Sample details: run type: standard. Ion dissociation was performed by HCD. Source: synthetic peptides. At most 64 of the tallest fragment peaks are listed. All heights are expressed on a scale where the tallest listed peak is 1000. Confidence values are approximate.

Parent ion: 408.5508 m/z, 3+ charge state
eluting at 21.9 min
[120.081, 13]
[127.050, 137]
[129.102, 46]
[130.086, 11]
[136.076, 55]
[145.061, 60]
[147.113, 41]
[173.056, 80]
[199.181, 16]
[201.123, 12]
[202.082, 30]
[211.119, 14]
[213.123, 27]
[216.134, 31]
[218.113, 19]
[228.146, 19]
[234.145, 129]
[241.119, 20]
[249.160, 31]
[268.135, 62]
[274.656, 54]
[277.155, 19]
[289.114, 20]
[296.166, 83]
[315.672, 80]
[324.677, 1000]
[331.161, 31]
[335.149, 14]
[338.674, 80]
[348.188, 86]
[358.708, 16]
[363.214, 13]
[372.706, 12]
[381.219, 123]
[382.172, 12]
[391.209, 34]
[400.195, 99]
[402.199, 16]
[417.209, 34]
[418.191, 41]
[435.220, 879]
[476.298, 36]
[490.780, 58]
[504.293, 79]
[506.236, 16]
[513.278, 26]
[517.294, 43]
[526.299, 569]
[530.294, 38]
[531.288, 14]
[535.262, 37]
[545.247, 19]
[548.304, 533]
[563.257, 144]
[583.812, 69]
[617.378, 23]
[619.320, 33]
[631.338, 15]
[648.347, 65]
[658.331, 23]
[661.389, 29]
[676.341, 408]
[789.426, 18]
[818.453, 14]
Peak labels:
- 129.102: y1-H2O
- 130.086: y1-NH3
- 136.076: imm(Y)
- 145.061: a2
- 147.113: y1
- 173.056: b2
- 201.123: int IS
- 202.082: int SN
- 216.134: y2-H2O
- 218.113: y4^2+
- 228.146: int AR
- 234.145: y2
- 249.160: int YL-CO
- 274.656: y5^2+
- 277.155: int YL
- 289.114: int SNS
- 331.161: y3-NH3
- 338.674: b6^2+
- 348.188: y3
- 391.209: int ARY
- 400.195: b4
- 402.199: int ISNS
- 417.209: y4-H2O
- 418.191: y4-NH3
- 435.220: y4
- 490.780: y8^2+
- 504.293: int ARYL
- 506.236: int DARY
- 517.294: y9-H2O^2+
- 526.299: y9^2+
- 530.294: y5-H2O
- 535.262: a5
- 545.247: b5-H2O
- 548.304: y5
- 563.257: b5
- 583.812: y10^2+
- 648.347: a6
- 658.331: b6-H2O
- 661.389: y6
- 676.341: b6
- 789.426: b7
Sequence: GDARYLISNSK 0.99
Modifications: none; Formula: C52H86N16O18; Calculated mass: 1222.6306 Da; Intensity explained: 69%; Bonds covered: 10 of 10; Observed mass: 1222.631 Da; Residues the ladder does not order: none